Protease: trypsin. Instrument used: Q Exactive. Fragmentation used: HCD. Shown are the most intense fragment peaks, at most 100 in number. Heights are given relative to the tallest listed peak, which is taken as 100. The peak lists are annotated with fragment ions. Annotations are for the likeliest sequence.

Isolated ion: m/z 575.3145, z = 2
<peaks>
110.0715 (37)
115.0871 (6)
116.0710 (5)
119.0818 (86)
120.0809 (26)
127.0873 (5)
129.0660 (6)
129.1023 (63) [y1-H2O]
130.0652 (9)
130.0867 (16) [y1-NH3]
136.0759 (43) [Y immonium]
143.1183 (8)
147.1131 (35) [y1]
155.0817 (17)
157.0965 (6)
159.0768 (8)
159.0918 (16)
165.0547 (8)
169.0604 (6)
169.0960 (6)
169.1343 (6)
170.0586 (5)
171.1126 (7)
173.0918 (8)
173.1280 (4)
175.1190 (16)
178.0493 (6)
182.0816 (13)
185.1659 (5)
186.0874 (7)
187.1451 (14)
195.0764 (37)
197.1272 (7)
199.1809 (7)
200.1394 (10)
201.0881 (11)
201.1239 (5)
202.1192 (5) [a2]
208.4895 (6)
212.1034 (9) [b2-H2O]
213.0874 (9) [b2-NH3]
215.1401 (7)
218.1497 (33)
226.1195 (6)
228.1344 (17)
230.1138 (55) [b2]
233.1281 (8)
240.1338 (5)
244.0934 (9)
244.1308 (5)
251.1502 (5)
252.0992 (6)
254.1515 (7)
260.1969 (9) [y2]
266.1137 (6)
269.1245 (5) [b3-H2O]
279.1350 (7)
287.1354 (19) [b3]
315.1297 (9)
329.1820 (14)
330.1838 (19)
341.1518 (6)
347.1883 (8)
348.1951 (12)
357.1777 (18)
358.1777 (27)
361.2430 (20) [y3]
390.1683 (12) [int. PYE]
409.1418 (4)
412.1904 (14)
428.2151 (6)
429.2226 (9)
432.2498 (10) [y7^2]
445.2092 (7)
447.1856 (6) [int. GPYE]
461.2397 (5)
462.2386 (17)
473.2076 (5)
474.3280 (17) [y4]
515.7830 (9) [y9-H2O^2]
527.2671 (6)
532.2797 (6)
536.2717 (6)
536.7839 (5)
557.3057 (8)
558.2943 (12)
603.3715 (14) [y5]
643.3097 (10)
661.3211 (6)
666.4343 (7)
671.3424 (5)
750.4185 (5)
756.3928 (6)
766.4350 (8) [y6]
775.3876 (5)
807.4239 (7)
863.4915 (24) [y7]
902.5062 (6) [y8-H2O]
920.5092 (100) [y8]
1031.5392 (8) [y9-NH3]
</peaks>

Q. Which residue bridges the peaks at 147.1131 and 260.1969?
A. A residue mass of 113.0841, that of leucine or isoleucine (L/I), matches the observed gap of 113.0838.

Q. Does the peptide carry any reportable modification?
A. No reportable modification.

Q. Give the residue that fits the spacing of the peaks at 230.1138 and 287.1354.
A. They sit 57.0216 apart, and that matches glycine (G) (residue mass 57.0215).

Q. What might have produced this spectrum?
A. TQGPYELTLK (0.99)

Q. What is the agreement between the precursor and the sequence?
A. m/z calculated: 575.3111. Resulting error: +5.8 ppm.

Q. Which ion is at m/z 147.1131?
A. The peak at m/z 147.1131 is assigned to y1, which represents the last residue (K), charge 1+.

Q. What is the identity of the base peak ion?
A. What appears at m/z 920.5092 is y8, namely the last 8 residues (GPYELTLK), charge 1+.

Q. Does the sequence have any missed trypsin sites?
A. There are none.